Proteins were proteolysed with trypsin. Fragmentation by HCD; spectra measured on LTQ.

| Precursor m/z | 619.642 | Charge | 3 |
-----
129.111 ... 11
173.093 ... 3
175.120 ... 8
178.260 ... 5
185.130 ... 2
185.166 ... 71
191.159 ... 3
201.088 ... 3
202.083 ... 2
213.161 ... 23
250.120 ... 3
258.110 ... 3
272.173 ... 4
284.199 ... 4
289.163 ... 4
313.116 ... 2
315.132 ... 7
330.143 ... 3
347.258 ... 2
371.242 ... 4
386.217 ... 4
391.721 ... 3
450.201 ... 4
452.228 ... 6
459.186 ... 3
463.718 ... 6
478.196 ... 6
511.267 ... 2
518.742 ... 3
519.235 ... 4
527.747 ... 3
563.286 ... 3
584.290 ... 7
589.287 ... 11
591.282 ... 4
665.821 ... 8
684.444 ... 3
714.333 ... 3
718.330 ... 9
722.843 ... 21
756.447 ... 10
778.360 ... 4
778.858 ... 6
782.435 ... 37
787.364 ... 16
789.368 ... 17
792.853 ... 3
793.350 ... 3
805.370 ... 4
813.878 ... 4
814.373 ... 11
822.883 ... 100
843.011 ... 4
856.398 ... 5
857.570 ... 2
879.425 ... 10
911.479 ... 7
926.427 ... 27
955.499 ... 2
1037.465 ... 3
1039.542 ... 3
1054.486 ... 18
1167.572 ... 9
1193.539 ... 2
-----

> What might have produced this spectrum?
VIAENYLQHAEHYNR (99%)

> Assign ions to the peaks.
175.120 [y1] | 289.163 [y2] | 452.228 [y3] | 589.287 [y4] | 718.330 [y5] | 789.368 [y6] | 926.427 [y7] | 463.718 [y7++] | 1054.486 [y8] | 527.747 [y8++] | 1167.572 [y9] | 584.290 [y9++] | 665.821 [y10++] | 722.843 [y11++] | 787.364 [y12++] | 822.883 [y13++] | 879.425 [y14++] | 213.161 [b2] | 284.199 [b3] | 1037.465 [y8-NH3] | 518.742 [y8-H2O++] | 519.235 [y8-NH3++] | 714.333 [y11-NH3++] | 778.360 [y12-H2O++] | 778.858 [y12-NH3++] | 813.878 [y13-H2O++] | 814.373 [y13-NH3++] | 185.166 [a2] | 173.093 [internal-AE-CO] | 185.130 [internal-IA] | 201.088 [internal-AE] | 315.132 [internal-AEN] | 478.196 [internal-AENY]